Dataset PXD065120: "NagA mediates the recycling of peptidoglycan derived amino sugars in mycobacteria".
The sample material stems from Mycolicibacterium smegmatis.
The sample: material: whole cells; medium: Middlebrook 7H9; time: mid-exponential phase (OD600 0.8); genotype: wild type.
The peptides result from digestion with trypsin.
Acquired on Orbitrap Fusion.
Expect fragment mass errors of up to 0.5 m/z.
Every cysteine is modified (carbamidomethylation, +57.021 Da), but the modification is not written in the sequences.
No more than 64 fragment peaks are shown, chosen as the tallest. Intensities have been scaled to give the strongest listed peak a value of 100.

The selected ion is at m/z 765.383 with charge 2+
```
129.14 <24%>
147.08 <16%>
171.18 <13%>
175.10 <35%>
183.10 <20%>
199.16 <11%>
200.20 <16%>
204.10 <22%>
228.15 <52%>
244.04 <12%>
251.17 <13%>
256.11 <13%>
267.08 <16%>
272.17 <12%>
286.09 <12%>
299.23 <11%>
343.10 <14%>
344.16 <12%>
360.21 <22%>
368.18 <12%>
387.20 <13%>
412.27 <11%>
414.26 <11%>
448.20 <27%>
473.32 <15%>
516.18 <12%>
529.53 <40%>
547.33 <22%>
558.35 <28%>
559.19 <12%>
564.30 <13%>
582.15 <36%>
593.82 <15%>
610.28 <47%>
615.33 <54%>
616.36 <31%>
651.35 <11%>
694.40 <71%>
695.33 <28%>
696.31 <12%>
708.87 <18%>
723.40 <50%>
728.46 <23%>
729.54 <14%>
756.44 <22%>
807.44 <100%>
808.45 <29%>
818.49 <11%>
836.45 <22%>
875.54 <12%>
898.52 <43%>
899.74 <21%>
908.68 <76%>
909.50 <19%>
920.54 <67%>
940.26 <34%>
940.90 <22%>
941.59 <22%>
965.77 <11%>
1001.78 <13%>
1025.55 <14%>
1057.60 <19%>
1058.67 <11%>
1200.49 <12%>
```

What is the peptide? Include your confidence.
#1 IDDEHLLFVASDR, 99%

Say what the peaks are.
175.10 = y1, 272.17 = y2-H2O, 344.16 = b3, 360.21 = y3-NH3, 448.20 = y4, 473.32 = b4, 529.53 = y9²⁺, 547.33 = y5, 593.82 = y10²⁺, 610.28 = b5, 651.35 = y11²⁺, 694.40 = y6, 695.33 = y6+i, 708.87 = y12²⁺, 723.40 = b6, 756.44 = prec-H2O²⁺, 807.44 = y7, 808.45 = y7+i, 818.49 = b7-H2O, 836.45 = b7, 920.54 = y8, 1057.60 = y9, 1058.67 = y9+i